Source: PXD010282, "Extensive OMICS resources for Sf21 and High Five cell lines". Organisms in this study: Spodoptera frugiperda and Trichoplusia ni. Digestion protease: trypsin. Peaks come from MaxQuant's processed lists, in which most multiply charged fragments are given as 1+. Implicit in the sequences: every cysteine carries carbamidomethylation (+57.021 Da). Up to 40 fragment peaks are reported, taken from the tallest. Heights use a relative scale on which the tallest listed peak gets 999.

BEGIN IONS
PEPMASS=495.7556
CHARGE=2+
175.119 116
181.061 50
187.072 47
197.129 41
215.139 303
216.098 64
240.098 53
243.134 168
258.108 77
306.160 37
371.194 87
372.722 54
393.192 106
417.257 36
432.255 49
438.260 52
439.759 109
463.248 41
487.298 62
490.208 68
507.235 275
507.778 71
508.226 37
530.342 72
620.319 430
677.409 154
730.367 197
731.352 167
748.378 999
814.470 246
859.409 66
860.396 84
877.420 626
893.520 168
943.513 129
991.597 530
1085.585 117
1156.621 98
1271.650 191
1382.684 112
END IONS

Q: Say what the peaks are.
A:
175.119: y1 +R
306.160: y2 +M
393.192: y3 +S
507.235: y4 +N
620.319: y5 +L
748.378: y6 +Q
877.420: y7 +E
243.134: b2 +IE
371.194: b3 +Q
490.208: y4-NH3
730.367: y6-H2O
731.352: y6-NH3
859.409: y7-H2O
860.396: y7-NH3
215.139: a2
240.098: int(EQ-H2O)
258.108: int(EQ)

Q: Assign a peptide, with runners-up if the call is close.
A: IEQLNSMR (99%)

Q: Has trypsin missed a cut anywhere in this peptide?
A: Count: 0.

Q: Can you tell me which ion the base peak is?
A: Identity of m/z 748.378: y6 - the last 6 residues (QLNSMR), charge 1+.

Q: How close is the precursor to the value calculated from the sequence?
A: That is an error of +0.2 ppm, since the calculated m/z is 495.7555.

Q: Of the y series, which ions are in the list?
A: y1, y2, y3, y4, y5, y6 and y7.